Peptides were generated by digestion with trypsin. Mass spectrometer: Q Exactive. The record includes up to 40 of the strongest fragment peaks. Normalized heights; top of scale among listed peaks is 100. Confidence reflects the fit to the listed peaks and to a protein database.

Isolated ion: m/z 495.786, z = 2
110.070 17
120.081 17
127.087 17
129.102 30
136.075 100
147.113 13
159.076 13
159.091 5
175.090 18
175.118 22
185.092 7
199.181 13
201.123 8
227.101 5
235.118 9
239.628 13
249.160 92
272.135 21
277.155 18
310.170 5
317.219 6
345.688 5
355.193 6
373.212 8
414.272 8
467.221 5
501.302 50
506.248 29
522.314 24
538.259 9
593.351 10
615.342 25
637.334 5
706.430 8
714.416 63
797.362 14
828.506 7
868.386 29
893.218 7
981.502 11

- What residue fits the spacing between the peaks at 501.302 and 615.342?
  It works out to 114.040, which fits asparagine (N) (residue mass 114.043).

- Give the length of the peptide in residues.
  It contains 9 residues.

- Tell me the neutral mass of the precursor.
  Take the m/z, subtract 1.00728, multiply what remains by 2, and you get 989.557 Da.

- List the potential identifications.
  YIVNPSGLK [high]

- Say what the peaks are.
  147.11 → y1
317.22 → y3
501.30 → y5
615.34 → y6
714.42 → y7
277.16 → b2
129.10 → y1-H2O
249.16 → a2
185.09 → internal-PS
136.08 → Imm-Y

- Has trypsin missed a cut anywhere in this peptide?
  None present.

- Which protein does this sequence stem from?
  Megalin, isoform A (mgl, A8JTM7), residues 4466 to 4474.

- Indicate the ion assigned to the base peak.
  The identity of the m/z 136.075 peak is Imm-Y: the immonium ion of tyrosine.